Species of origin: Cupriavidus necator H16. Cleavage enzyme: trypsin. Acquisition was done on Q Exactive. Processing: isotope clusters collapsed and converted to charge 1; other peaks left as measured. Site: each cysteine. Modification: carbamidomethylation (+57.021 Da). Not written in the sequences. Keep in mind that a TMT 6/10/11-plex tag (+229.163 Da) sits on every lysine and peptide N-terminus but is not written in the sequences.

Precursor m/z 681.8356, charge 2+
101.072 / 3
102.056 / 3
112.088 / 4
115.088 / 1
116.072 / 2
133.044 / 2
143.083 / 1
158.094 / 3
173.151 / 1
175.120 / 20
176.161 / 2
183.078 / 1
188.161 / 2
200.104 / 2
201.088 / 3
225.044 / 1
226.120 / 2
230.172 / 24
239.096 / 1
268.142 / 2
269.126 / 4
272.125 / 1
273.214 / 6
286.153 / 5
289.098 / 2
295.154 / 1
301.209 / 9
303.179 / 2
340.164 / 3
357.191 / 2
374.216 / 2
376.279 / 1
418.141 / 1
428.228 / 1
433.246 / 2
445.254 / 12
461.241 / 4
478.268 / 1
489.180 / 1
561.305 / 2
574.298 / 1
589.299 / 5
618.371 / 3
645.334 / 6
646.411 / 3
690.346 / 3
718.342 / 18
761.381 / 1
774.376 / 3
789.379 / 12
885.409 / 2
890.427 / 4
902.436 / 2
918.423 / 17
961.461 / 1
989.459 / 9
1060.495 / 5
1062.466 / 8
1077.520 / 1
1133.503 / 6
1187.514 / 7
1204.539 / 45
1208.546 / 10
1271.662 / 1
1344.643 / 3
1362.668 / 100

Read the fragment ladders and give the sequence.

The 2+ precursor ion, m/z 681.8356, has neutral mass 1361.657 Da.

The y ladder begins at 19.018 (water plus a proton) and is read from the C-terminus:
y1 175.120: +156.102 = R
y2 303.179: +128.059 = Q
y3 374.216: +71.037 = A
y4 445.254: +71.038 = A
y5 574.298: +129.044 = E
y6 645.334: +71.036 = A
y7 774.376: +129.042 = E
y8 902.436: +128.060 = Q
y9 1062.466: +160.030 = C(+57.02)
Taking the last y ion from MH+ leaves 300.20 = A with the terminal +229.16

Reading from the N-terminal end, the b series starts at a proton (1.007):
b1 301.209: +300.202 = A with the terminal +229.16
b2 461.241: +160.032 = C(+57.02)
b3 589.299: +128.058 = Q
b4 718.342: +129.043 = E
b5 789.379: +71.037 = A
b6 918.423: +129.044 = E
b7 989.459: +71.036 = A
b8 1060.495: +71.036 = A
Beyond the last b ion, up to the whole peptide (MH+, less water): 284.16 = tentatively Q + R, order unknown

ACQEAEAAQR, calculated mass 1361.656 Da, is the peptide that was matched.

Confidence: secure, 99%
Fragment annotation:
y1: 175.120
y2: 303.179
y3: 374.216
y4: 445.254
y5: 574.298
y6: 645.334
y7: 774.376
y8: 902.436
y9: 1062.466
b1: 301.209
b2: 461.241
b3: 589.299
b4: 718.342
b5: 789.379
b6: 918.423
b7: 989.459
b8: 1060.495
y1-NH3: 158.094
y2-NH3: 286.153
y3-NH3: 357.191
y4-NH3: 428.228
y8-NH3: 885.409
a1: 273.214
a2: 433.246
a3: 561.305
a4: 690.346
a5: 761.381
a6: 890.427
a7: 961.461
p: 1362.668
internal-AEA: 272.125
internal-CQE: 418.141
internal-CQEA: 489.180
imm(Q): 101.072
imm(E): 102.056
imm(R-NH3): 112.088
imm(C(cam)): 133.044
tag ion: 230.172